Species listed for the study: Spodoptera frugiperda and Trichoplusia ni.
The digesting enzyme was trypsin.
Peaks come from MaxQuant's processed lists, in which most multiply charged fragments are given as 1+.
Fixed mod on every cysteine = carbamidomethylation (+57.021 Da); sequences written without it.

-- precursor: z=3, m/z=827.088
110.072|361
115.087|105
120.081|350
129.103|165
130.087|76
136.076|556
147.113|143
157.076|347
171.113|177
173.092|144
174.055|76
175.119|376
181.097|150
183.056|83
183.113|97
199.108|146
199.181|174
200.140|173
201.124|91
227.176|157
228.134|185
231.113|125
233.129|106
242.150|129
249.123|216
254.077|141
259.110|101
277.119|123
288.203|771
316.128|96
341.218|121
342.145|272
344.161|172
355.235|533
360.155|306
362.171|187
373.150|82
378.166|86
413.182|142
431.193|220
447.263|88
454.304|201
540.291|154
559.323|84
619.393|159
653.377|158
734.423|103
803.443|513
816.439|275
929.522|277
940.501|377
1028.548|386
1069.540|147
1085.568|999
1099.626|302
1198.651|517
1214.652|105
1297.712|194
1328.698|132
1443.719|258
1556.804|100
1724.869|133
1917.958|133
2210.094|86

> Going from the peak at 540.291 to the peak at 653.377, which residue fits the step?
The observed gap, 113.086, agrees with the residue mass of leucine or isoleucine (L/I), 113.084.

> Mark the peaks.
| m/z | ion |
|---|---|
| 175.119 | y1 |
| 288.203 | y2 |
| 540.291 | y4 |
| 653.377 | y5 |
| 816.439 | y6 |
| 929.522 | y7 |
| 1099.626 | y9 |
| 1214.652 | y10 |
| 1328.698 | y11 |
| 1443.719 | y12 |
| 1556.804 | y13 |
| 1917.958 | y16 |
| 277.119 | b2 |
| 378.166 | b3 |
| 259.110 | b2-H2O |
| 360.155 | b3-H2O |
| 431.193 | b4-H2O |
| 249.123 | a2 |
| 344.161 | PTY-H2O internal |
| 362.171 | PTY internal |
| 447.263 | GIIY internal |
| 110.072 | imm H |
| 120.081 | imm F |
| 136.076 | imm Y |

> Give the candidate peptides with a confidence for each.
EFTALPTYIDNDGIIYLHDIR [confident]

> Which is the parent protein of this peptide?
RING finger protein 17 (LOC118269664, A0A9R0D5I7, Spodoptera frugiperda), residues 1272 to 1292 (other genes whose proteins hold it: 1).

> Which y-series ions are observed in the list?
y1, y2, y4, y5, y6, y7, y9, y10, y11, y12, y13 and y16.

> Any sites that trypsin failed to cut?
No site was missed.

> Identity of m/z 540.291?
At m/z 540.291 the ion is y4, which denotes the last 4 residues (HDIR), charge 1+.